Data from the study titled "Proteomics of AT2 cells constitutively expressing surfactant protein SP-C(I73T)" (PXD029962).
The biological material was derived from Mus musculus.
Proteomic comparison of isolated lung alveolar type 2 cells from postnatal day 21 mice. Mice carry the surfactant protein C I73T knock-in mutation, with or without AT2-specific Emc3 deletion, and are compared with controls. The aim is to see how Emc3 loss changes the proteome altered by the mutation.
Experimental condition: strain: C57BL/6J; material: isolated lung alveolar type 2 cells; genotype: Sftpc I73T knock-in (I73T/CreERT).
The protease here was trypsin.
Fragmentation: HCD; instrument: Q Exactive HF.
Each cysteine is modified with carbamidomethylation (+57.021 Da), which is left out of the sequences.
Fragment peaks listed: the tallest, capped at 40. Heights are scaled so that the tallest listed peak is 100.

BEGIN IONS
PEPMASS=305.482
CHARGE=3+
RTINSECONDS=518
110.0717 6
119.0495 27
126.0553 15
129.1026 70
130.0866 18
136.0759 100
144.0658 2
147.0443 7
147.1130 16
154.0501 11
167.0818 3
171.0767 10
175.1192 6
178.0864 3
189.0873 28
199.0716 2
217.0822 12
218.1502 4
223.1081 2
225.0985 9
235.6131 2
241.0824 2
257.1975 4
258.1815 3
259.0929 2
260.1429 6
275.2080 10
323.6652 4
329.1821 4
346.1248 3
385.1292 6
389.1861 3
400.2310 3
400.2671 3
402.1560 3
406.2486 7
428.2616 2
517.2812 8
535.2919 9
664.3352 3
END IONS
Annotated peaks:
147.1130,y_1
275.2080,y_2
406.2486,y_3
535.2919,y_4
664.3352,y_5
129.1026,y_1-H2O
130.0866,y_1-NH3
257.1975,y_2-H2O
258.1815,y_2-NH3
517.2812,y_4-H2O
323.6652,y_5-H2O 2+
223.1081,a_2
189.0873,internal-SE-CO
199.0716,internal-SE-H2O
217.0822,internal-SE
241.0824,internal-EE-H2O
259.0929,internal-EE
260.1429,internal-MK
346.1248,internal-SEE
389.1861,internal-EMK
136.0759,Imm-Y
Best hit: YSEEMKK
Est. probability: 0.99
Alternatives: -
Elemental formula: C39H63N9O14S
Theoretical neutral mass: 913.4215 Da
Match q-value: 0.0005
Protein match: Transcriptional activator protein Pur-alpha (Pura, P42669)
Species: Mus musculus
Observed mass: 913.424 Da
Order not fixed by the main ion series: Y1-S2